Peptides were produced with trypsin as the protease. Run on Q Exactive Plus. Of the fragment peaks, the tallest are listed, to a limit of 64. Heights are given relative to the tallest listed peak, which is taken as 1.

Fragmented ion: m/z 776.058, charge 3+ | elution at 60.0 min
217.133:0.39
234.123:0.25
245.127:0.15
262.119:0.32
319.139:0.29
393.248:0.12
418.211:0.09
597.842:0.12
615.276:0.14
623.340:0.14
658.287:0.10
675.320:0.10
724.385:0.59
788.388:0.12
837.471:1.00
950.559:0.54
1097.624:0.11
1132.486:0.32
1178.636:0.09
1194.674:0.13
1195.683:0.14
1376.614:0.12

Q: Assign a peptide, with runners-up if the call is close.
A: NFGVQELNDDPFILTTEFVK
Est. probability: 0.99
Other candidates: none found

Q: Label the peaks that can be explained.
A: {"y3": 393.248, "y5": 623.340, "y6": 724.385, "y7": 837.471, "y8": 950.559, "y9": 1097.624, "y10": 1194.674, "y10^2": 597.842, "b2": 262.119, "b3": 319.139, "b4": 418.211, "b6": 675.320, "b7": 788.388, "b10": 1132.486, "b12": 1376.614, "b6-NH3": 658.287, "a2": 234.123, "PF-CO internal": 217.133, "PF internal": 245.127, "y10 iso1": 1195.683}

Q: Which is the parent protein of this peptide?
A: Mannosyl-oligosaccharide glucosidase (NEZAVI_LOCUS1339, A0A9P0E397), residues 140 to 159.

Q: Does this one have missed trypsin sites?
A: None were missed.

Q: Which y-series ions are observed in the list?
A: y3, y5, y6, y7, y8, y9 and y10.